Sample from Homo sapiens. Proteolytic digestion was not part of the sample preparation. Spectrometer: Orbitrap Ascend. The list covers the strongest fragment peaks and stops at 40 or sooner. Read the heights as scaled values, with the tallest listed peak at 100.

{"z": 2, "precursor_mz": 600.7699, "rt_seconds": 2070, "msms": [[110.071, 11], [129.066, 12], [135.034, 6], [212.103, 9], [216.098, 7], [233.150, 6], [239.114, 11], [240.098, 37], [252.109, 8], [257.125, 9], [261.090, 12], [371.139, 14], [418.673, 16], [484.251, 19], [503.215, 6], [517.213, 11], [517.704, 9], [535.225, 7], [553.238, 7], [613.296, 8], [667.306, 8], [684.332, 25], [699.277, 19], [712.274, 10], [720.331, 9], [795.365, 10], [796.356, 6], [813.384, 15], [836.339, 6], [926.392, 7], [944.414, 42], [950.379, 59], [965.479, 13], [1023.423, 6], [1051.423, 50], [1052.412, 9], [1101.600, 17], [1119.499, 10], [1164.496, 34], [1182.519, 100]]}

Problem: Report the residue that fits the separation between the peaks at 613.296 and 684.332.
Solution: For a gap of 71.036, the match is alanine (A), with residue mass 71.037.

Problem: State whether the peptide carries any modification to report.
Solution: No reportable modification.

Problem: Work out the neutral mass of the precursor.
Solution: The calculation (m/z − 1.00728) × 2 returns 1199.525 Da.

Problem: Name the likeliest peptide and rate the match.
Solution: QQMEAEHNTL - 0.99

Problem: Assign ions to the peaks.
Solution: 950.379: b8-H2O+ | 1051.423: b9-H2O+ | 944.414: y8+ | 240.098: b2-NH3+ | 684.332: y6+ | 699.277: b6-H2O+ | 484.251: y4+ | 418.673: b7-H2O++ | 813.384: y7+ | 371.139: b3-NH3+ | 261.090: internal ME | 110.071: immonium H | 239.114: b2-H2O+ | 517.213: b4+ | 795.365: y7-H2O+ | 1052.412: b9-NH3+ | 257.125: b2+ | 667.306: y6-NH3+ | 613.296: y5+ | 252.109: internal HN | 216.098: internal NT | 535.225: b9++ | 796.356: y7-NH3+ | 233.150: y2+ | 836.339: b7-H2O+

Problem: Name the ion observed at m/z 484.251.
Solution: m/z 484.251 = y4+; the last 4 residues (HNTL), charge 1+.

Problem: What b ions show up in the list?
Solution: b2, b4 and b9.

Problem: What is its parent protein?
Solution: Golgin subfamily B member 1 (GOLGB1, Q14789), residues 297 to 306.

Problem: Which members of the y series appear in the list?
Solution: y2, y4, y5, y6, y7 and y8.